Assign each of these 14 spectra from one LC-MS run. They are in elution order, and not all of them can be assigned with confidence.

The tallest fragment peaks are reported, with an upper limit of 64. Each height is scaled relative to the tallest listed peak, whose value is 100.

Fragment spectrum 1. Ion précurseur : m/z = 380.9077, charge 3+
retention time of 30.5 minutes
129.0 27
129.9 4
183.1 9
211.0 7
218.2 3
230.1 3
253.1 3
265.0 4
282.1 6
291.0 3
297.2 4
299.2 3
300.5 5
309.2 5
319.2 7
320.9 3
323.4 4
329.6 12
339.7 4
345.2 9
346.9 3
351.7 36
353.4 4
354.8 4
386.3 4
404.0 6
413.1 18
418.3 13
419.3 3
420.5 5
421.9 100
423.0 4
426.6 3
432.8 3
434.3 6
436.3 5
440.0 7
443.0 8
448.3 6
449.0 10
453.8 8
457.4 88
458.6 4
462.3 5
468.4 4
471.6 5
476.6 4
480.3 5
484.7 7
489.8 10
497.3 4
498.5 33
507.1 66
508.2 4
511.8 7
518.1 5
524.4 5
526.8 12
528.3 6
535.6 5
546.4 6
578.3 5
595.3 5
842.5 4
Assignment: KVAPGAAKVTKA
Conf.: 0.99
Lower-ranked matches: none
Modified residues: none
What each peak is: 218.2 (y2), 299.2 (b3), 319.2 (y3), 345.2 (y7 2+), 351.7 (b11 3+), 413.1 (y9-H2O 2+ or y9-NH3 2+), 418.3 (y4), 419.3 (y4 isotope), 421.9 (y9 2+), 457.4 (y10 2+), 507.1 (y11 2+), 524.4 (b6), 526.8 (b11 2+), 546.4 (y5), 595.3 (b7), 842.5 (y9)

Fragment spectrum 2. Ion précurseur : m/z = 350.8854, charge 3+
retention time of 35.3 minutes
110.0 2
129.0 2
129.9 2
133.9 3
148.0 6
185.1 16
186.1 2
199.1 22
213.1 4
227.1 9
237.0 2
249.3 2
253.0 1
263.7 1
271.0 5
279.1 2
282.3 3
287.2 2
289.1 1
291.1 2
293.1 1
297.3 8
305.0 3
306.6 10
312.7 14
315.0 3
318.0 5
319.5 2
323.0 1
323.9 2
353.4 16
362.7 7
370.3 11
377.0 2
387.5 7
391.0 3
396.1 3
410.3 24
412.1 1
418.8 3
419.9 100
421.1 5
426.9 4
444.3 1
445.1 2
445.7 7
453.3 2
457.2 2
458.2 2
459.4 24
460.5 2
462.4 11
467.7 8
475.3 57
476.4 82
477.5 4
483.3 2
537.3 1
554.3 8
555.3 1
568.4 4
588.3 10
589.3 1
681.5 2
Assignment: VLKRALVHD
Conf.: 0.99
Lower-ranked matches: none
Modified residues: none
What each peak is: 133.9 (y1), 185.1 (a2), 213.1 (b2), 271.0 (y2), 306.6 (b8 3+), 370.3 (y3), 391.0 (b7 2+), 419.9 (y7 2+), 459.4 (b8 2+), 476.4 (y8 2+), 483.3 (y4), 554.3 (y5), 555.3 (y5 isotope), 568.4 (b5), 681.5 (b6)

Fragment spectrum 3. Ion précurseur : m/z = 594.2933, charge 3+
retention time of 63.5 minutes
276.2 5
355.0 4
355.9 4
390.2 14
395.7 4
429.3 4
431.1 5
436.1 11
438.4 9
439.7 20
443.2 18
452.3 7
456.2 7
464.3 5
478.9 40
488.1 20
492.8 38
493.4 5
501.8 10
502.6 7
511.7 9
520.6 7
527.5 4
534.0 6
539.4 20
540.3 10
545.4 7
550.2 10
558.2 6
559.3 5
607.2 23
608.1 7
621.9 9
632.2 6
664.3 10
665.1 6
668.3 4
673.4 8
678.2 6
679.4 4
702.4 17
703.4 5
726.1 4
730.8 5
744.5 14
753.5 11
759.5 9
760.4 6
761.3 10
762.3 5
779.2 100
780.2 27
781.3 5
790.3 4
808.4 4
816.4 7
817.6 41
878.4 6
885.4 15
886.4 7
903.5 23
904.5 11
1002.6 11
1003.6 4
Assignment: GLRVIYGGSVN[Deamidated]GGNC[Carbamidomethyl]KE
Conf.: 0.98
Lower-ranked matches: none
Modified residues: deamidation on N11 and carbamidomethylation on C15
Protein: Triosephosphate isomerase (tpi1, P07669)
What each peak is: 276.2 (y2), 390.2 (y7 2+), 436.1 (y3), 439.7 (y8 2+), 443.2 (b9-H2O 2+), 452.3 (b9 2+), 492.8 (b10-H2O 2+), 501.8 (b10 2+), 511.7 (y10 2+), 539.4 (b5), 550.2 (y4), 607.2 (y5), 608.1 (y5 isotope), 621.9 (y12 2+), 664.3 (y6), 673.4 (b14 2+), 678.2 (y13 2+), 702.4 (b6), 703.4 (b6 isotope), 744.5 (b15-H2O 2+), 753.5 (b15 2+), 759.5 (b7), 760.4 (b7 isotope), 761.3 (y7-H2O), 779.2 (y7), 780.2 (y7 isotope), 816.4 (b8), 817.6 (b16 2+), 878.4 (y8), 885.4 (b9-H2O), 903.5 (b9), 904.5 (b9 isotope), 1002.6 (b10), 1003.6 (b10 isotope)

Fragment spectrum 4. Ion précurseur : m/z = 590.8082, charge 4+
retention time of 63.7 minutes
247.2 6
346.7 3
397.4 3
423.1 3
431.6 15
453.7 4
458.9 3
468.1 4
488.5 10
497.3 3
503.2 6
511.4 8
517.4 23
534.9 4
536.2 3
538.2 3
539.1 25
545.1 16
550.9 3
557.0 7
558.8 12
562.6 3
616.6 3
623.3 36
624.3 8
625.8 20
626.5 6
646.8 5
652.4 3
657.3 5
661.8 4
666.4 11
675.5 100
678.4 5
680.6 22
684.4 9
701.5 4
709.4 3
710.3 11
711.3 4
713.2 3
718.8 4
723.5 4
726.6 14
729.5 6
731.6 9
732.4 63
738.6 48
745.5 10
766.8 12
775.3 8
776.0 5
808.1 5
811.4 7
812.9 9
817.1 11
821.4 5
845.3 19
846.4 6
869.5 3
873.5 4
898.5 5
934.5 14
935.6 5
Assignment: AVKAATN[Deamidated]GGAHGTLVLSTSPKSYE
Conf.: 0.80
Lower-ranked matches: none
What each peak is: 488.5 (b16 3+), 517.4 (b17 3+), 623.3 (y5), 624.3 (y5 isotope), 625.8 (b14 2+), 657.3 (b7), 666.4 (b15-H2O 2+), 675.5 (b15 2+), 684.4 (b22 3+), 710.3 (y6), 711.3 (y6 isotope), 738.6 (b23 3+), 775.3 (b17 2+), 811.4 (y7), 817.1 (b18-H2O 2+), 869.5 (b19 2+), 898.5 (y8)

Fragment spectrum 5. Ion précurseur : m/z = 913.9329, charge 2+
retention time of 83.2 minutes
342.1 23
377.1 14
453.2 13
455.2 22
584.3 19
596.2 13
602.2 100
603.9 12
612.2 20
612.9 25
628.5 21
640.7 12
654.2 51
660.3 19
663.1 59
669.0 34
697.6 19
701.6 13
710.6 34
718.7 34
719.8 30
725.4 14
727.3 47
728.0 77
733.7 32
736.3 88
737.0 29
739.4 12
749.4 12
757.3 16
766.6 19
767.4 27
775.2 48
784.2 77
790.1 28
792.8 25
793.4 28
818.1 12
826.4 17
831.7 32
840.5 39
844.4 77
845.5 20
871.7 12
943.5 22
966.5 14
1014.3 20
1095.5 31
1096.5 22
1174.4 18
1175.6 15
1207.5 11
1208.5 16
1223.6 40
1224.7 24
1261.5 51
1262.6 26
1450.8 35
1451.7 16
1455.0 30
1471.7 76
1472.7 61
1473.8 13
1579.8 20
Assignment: LEIPISC[Carbamidomethyl]AVSHNEQTE
Conf.: 0.99
Lower-ranked matches: none
Modified residues: carbamidomethylation on C7
Protein: Uncharacterized protein C19D5.02c (SPAC19D5.02c, Q1K9B6)
What each peak is: 377.1 (y3), 453.2 (b4), 736.3 (y13 2+), 739.4 (y6-H2O), 757.3 (y6), 790.1 (b14 2+), 826.4 (y7-H2O), 840.5 (b15 2+), 844.4 (y7), 845.5 (y7 isotope), 943.5 (y8), 1014.3 (y9), 1174.4 (y10), 1175.6 (y10 isotope), 1207.5 (b11), 1261.5 (y11), 1262.6 (y11 isotope), 1450.8 (b13), 1451.7 (b13 isotope), 1471.7 (y13), 1472.7 (y13 isotope)

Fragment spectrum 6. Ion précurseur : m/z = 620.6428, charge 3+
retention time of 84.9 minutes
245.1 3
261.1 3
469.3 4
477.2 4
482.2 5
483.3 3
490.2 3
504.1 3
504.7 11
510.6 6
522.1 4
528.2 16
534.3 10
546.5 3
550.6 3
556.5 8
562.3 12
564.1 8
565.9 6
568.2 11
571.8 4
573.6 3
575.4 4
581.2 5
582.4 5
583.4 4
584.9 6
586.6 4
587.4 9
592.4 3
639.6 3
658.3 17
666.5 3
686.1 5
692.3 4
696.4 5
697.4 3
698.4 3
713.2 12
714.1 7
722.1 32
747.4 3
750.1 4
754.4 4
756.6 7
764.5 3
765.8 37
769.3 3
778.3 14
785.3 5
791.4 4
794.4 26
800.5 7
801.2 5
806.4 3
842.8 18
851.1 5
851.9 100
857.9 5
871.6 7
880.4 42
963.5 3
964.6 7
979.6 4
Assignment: TGN[Deamidated]GSQTSPFKTAIHALE
Conf.: 0.35
Lower-ranked matches: TGNGSQ[Deamidated]TSPFKTAIHALE, 0.20
The doubt is over which residue is modified.
What each peak is (first sequence): 261.1 (y2), 469.3 (y4), 528.2 (b6-H2O or b16-H2O 3+), 534.3 (b16 3+), 564.1 (y10 2+), 568.2 (y16 3+), 582.4 (y5), 587.4 (y17 3+), 658.3 (y12 2+), 696.4 (b14 2+), 713.2 (y13-H2O 2+), 722.1 (y13 2+), 754.4 (y7), 765.8 (y14 2+), 794.4 (y15 2+), 800.5 (b16 2+), 842.8 (y16-H2O 2+ or y16-NH3 2+), 851.9 (y16 2+), 880.4 (y17 2+)

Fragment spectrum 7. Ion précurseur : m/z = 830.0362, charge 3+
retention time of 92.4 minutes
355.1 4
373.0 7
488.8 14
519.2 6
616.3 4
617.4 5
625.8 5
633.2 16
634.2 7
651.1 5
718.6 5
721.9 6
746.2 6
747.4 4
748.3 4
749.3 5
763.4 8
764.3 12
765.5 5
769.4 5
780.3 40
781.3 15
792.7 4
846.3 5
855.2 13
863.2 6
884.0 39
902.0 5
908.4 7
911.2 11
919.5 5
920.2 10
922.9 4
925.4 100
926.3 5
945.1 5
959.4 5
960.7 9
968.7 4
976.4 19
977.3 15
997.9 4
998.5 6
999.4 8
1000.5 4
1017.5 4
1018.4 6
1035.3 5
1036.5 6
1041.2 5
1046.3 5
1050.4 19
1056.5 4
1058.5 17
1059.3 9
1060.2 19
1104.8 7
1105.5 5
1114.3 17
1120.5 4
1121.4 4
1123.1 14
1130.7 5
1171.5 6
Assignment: [Delta:H(2)C(2)]-AM[Oxidation]QYDLSTTGGNSGSPVFNEKNE
Conf.: 0.65
Lower-ranked matches: none
What each peak is: 355.1 (b3-H2O), 373.0 (b3), 488.8 (y8 2+), 519.2 (y4), 633.2 (y5), 651.1 (b5), 746.2 (b6-H2O), 764.3 (b6), 780.3 (y6), 781.3 (y6 isotope), 855.2 (b17 2+), 959.4 (y8-NH3), 976.4 (y8), 977.3 (y8 isotope), 1050.4 (b20 2+), 1058.5 (y20 2+), 1114.3 (b21 2+), 1120.5 (y10)

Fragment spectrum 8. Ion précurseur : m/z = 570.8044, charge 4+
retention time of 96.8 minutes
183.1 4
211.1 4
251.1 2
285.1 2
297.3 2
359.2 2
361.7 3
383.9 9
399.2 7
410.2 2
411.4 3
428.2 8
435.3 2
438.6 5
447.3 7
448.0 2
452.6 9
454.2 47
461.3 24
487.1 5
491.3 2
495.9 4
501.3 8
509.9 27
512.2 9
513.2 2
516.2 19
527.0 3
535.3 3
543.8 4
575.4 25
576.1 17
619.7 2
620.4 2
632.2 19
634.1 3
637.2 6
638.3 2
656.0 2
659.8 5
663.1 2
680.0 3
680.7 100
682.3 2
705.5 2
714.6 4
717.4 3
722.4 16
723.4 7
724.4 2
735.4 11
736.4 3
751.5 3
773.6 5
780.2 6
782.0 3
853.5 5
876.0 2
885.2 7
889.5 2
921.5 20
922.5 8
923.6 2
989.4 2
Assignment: LHALQGDWPLPAKMPLIGGHE
Conf.: 0.99
Lower-ranked matches: none
Modified residues: none
Protein: Alcohol dehydrogenase (adh1, P00332)
What each peak is: 251.1 (b2), 285.1 (y2), 361.7 (y7 2+), 383.9 (y11 3+), 399.2 (y4), 435.3 (b4), 454.2 (y13 3+), 461.3 (b8 2+), 491.3 (y9 2+), 509.9 (b9 2+), 512.2 (y5), 513.2 (y5 isotope), 516.2 (y14 3+), 527.0 (y10 2+), 575.4 (y11 2+), 620.4 (b6), 632.2 (y12 2+), 680.7 (y13 2+), 722.4 (y7), 723.4 (y7 isotope), 735.4 (b7), 736.4 (b7 isotope), 773.6 (y14 2+), 853.5 (y8), 921.5 (b8), 922.5 (b8 isotope)

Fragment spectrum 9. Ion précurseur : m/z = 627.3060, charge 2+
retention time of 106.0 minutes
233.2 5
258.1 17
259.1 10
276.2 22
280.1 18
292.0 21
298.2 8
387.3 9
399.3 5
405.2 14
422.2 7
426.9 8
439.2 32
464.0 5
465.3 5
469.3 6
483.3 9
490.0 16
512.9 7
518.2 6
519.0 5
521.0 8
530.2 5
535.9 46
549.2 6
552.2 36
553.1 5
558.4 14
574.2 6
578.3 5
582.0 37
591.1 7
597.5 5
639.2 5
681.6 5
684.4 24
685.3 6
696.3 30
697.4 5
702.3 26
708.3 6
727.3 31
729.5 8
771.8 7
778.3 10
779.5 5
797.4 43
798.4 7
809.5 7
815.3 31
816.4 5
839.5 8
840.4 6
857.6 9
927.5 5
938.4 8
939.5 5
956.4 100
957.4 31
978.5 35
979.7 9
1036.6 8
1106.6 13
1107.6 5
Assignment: [Delta:H(2)C(2)]-ASIPYGSLYQE
Conf.: 0.70
Lower-ranked matches: none
What each peak is: 258.1 (y2-H2O), 276.2 (y2), 280.1 (b3-H2O), 298.2 (b3), 422.2 (y3-NH3), 439.2 (y3), 552.2 (y4), 553.1 (y4 isotope), 639.2 (y5), 684.4 (b7-H2O), 685.3 (b7-H2O isotope), 696.3 (y6), 697.4 (y6 isotope), 702.3 (b7), 797.4 (b8-H2O), 798.4 (b8-H2O isotope), 815.3 (b8), 816.4 (b8 isotope), 938.4 (y8-H2O), 939.5 (y8-H2O isotope), 956.4 (y8), 957.4 (y8 isotope), 978.5 (b9), 1106.6 (b10), 1107.6 (b10 isotope)

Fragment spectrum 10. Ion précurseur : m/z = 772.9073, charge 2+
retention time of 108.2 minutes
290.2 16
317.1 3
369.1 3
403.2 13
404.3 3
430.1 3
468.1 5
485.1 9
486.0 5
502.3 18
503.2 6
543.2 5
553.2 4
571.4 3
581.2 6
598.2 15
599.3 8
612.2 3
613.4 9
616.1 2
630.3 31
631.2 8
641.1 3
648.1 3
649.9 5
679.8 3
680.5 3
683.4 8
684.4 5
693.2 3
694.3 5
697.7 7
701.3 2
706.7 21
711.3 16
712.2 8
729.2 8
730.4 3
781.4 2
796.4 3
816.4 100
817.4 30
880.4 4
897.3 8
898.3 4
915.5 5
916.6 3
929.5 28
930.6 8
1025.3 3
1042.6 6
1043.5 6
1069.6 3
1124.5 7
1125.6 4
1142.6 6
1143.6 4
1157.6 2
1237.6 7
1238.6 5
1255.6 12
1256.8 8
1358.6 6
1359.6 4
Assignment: SVSNDLIWQVIRD
Conf.: 0.99
Lower-ranked matches: none
Modified residues: none
Protein: Large ribosomal subunit protein eL28 (rpl44, O14069)
What each peak is: 290.2 (y2), 403.2 (y3), 404.3 (y3 isotope), 485.1 (b5-H2O), 502.3 (y4), 598.2 (b6-H2O), 612.2 (y5-H2O), 613.4 (y5-NH3), 616.1 (b6), 630.3 (y5), 631.2 (y5 isotope), 679.8 (y11 2+), 701.3 (a7), 711.3 (b7-H2O), 712.2 (b7-H2O isotope), 816.4 (y6), 817.4 (y6 isotope), 897.3 (b8-H2O), 898.3 (b8-H2O isotope), 915.5 (b8), 916.6 (b8 isotope), 929.5 (y7), 930.6 (y7 isotope), 1042.6 (y8), 1043.5 (b9), 1124.5 (b10-H2O), 1142.6 (b10), 1143.6 (b10 isotope), 1157.6 (y9), 1237.6 (b11-H2O), 1255.6 (b11), 1256.8 (b11 isotope), 1358.6 (y11), 1359.6 (y11 isotope)

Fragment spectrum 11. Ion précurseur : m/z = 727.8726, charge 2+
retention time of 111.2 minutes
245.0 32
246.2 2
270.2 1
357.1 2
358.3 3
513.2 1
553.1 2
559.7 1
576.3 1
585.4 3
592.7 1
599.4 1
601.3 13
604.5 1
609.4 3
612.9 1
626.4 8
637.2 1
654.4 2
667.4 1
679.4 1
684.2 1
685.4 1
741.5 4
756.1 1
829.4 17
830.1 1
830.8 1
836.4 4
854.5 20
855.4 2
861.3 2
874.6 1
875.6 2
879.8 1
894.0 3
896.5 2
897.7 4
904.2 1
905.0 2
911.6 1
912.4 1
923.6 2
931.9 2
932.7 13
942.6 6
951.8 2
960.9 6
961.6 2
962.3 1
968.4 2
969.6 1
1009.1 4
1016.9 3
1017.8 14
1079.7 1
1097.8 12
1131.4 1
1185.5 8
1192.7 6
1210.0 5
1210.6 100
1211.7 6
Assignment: AVVDQIDLN[Deamidated]GALPE
Conf.: 0.95
Lower-ranked matches: none
Modified residues: deamidation on N9
Protein: Probable eukaryotic translation initiation factor 2 subunit beta (tif212, P56329)
What each peak is: 245.0 (y2), 357.1 (a4), 358.3 (y3), 601.3 (y6), 609.4 (b6-NH3), 626.4 (b6), 741.5 (b7), 829.4 (y8), 836.4 (b8-H2O), 854.5 (b8), 855.4 (b8 isotope), 942.6 (y9), 1185.5 (y11), 1192.7 (b12-H2O), 1210.6 (b12), 1211.7 (b12 isotope)

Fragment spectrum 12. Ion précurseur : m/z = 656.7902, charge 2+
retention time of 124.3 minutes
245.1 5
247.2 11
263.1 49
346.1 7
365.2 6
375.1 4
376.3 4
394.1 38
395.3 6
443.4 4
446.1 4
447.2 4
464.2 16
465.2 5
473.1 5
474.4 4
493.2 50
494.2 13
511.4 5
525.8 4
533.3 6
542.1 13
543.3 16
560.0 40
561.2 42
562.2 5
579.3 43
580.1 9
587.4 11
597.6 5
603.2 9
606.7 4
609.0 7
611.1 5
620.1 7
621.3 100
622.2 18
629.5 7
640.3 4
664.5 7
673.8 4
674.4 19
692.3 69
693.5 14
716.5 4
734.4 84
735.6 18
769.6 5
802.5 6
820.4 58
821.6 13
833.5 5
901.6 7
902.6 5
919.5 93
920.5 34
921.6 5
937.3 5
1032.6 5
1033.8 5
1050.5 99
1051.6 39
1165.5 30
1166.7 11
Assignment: N[Deamidated]GGYSVIQVMDE
Conf.: 0.98
Lower-ranked matches: none
Modified residues: deamidation on N1
Protein: Fatty acid synthase subunit beta (fas1, Q9UUG0)
What each peak is: 245.1 (y2-H2O), 263.1 (y2), 365.2 (a4), 375.1 (b4-H2O), 394.1 (y3), 493.2 (y4), 494.2 (y4 isotope), 579.3 (b6), 580.1 (b6 isotope), 603.2 (y5-H2O), 621.3 (y5), 622.2 (y5 isotope), 674.4 (b7-H2O), 692.3 (b7), 693.5 (b7 isotope), 734.4 (y6), 802.5 (b8-H2O), 820.4 (b8), 821.6 (b8 isotope), 833.5 (y7), 901.6 (b9-H2O), 902.6 (b9-H2O isotope), 919.5 (b9), 920.5 (y8), 921.6 (y8 isotope), 1032.6 (b10-H2O), 1050.5 (b10), 1051.6 (b10 isotope), 1165.5 (b11), 1166.7 (b11 isotope)

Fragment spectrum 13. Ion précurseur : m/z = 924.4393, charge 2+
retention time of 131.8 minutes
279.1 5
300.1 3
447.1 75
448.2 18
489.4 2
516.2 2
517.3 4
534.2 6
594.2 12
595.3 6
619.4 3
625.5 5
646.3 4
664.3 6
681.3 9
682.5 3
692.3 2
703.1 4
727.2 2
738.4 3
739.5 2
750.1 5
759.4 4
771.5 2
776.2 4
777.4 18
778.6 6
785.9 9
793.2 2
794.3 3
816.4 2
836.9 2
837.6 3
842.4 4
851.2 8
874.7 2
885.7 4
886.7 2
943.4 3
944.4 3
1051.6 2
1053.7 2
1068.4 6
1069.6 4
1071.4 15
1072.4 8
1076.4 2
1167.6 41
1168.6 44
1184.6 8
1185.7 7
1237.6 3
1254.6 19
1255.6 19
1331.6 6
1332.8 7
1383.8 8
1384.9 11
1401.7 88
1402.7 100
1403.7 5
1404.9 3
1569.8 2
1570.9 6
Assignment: N[Deamidated]GC[Carbamidomethyl]LAFLKYVSFPAME
Conf.: 0.95
Lower-ranked matches: none
Modified residues: deamidation on N1 and carbamidomethylation on C3
Protein: Tyrosine--tRNA ligase, cytoplasmic (tys1, O14055)
What each peak is: 279.1 (y2), 447.1 (y4), 448.2 (y4 isotope), 517.3 (b5), 594.2 (y5), 595.3 (y5 isotope), 646.3 (b6-H2O), 664.3 (b6), 681.3 (y6), 682.5 (y6 isotope), 759.4 (b7-H2O), 777.4 (b7), 778.6 (b7 isotope), 785.9 (b14 2+), 851.2 (b15 2+), 943.4 (y8), 1051.6 (b9-NH3), 1068.4 (b9), 1069.6 (b9 isotope), 1071.4 (y9), 1072.4 (y9 isotope), 1167.6 (b10), 1184.6 (y10), 1185.7 (y10 isotope), 1237.6 (b11-NH3), 1254.6 (b11), 1331.6 (y11), 1383.8 (b12-H2O), 1401.7 (b12), 1402.7 (y12), 1403.7 (y12 isotope), 1569.8 (b14)

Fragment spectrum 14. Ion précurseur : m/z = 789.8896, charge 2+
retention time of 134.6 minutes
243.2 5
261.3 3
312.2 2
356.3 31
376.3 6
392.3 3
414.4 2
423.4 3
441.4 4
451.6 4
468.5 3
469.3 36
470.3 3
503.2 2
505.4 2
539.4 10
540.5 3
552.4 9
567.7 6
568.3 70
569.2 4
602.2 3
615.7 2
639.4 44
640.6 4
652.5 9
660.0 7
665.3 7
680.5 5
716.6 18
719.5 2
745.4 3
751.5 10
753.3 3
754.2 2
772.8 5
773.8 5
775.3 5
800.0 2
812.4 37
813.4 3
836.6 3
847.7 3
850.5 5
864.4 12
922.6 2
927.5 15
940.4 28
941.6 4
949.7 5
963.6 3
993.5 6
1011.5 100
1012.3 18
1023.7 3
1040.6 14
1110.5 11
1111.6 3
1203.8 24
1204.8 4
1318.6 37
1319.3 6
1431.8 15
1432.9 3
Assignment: [Delta:H(2)C(2)]-TDLLVAQC[Carbamidomethyl]LYDLE
Conf.: 0.90
Lower-ranked matches: none
Modified residues: an acetaldehyde adduct on the N-terminus and carbamidomethylation on C8
Protein: Small ribosomal subunit protein eS7 (rps7, Q10101)
What each peak is: 261.3 (y2), 356.3 (b3), 376.3 (y3), 441.4 (a4), 469.3 (b4), 470.3 (b4 isotope), 539.4 (y4), 568.3 (b5), 569.2 (b5 isotope), 639.4 (b6), 640.6 (b6 isotope), 652.5 (y5), 812.4 (y6), 813.4 (y6 isotope), 927.5 (b8), 940.4 (y7), 941.6 (y7 isotope), 993.5 (y8-H2O), 1011.5 (y8), 1012.3 (y8 isotope), 1040.6 (b9), 1110.5 (y9), 1111.6 (y9 isotope), 1203.8 (b10), 1204.8 (b10 isotope), 1318.6 (b11), 1431.8 (b12), 1432.9 (b12 isotope)

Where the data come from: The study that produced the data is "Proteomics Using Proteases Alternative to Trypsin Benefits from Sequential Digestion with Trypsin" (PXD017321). The biological source of the sample is Schizosaccharomyces pombe OY26. The sample: strain: oy26; material: whole cell lysate; extract: in-gel digest with GluC. Protease used: Glu-C. For these measurements the instrument was LTQ Orbitrap Elite and fragmentation was done by CID. MS2 resolution: low (0.5 m/z tolerance).